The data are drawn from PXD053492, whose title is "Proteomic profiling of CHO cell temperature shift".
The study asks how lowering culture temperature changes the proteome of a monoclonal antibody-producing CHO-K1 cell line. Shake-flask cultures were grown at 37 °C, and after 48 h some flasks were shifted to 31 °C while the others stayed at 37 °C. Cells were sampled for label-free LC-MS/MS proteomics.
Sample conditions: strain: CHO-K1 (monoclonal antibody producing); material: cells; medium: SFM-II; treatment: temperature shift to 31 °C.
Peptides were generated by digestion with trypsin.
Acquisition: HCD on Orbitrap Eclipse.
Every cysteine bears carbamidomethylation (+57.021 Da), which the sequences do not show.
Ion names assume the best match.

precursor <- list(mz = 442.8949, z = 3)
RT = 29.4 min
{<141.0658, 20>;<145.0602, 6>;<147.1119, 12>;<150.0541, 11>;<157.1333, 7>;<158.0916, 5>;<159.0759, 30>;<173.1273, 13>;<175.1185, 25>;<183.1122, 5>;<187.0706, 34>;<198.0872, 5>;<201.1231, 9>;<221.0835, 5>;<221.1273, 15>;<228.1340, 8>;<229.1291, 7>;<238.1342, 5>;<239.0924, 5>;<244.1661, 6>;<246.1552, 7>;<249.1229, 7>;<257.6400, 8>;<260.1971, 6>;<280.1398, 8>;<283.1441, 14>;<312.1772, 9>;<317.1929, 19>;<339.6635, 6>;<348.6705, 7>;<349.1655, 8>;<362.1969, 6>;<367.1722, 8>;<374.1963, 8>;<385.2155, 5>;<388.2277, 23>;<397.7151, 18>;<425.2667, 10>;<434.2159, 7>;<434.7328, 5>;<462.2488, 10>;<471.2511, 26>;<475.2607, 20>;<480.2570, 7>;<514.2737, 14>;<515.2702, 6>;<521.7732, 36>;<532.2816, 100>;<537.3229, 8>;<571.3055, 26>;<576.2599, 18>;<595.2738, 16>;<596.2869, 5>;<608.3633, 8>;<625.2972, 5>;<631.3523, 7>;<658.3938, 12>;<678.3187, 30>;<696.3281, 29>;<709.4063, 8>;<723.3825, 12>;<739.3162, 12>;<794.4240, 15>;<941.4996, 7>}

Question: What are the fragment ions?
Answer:
m/z 175.1185: y1
m/z 246.1552: y2
m/z 317.1929: y3
m/z 388.2277: y4
m/z 475.2607: y5
m/z 238.1342: y5++
m/z 532.2816: y6
m/z 631.3523: y7
m/z 280.1398: b3
m/z 367.1722: b4
m/z 480.2570: b5
m/z 696.3281: b7
m/z 348.6705: b7++
m/z 158.0916: y1-NH3
m/z 229.1291: y2-NH3
m/z 514.2737: y6-H2O
m/z 257.6400: y6-H2O++
m/z 515.2702: y11-H2O++
m/z 349.1655: b4-H2O
m/z 462.2488: b5-H2O
m/z 678.3187: b7-H2O
m/z 339.6635: b7-H2O++
m/z 141.0658: int(SA-H2O)
m/z 145.0602: int(GS)
m/z 159.0759: int(SA)
m/z 173.1273: int(SI-CO)
m/z 183.1122: int(SI-H2O)
m/z 201.1231: int(SI)

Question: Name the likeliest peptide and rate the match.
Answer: AAHSIDTVGSAAAR
ID confidence: 0.99
Other candidates: -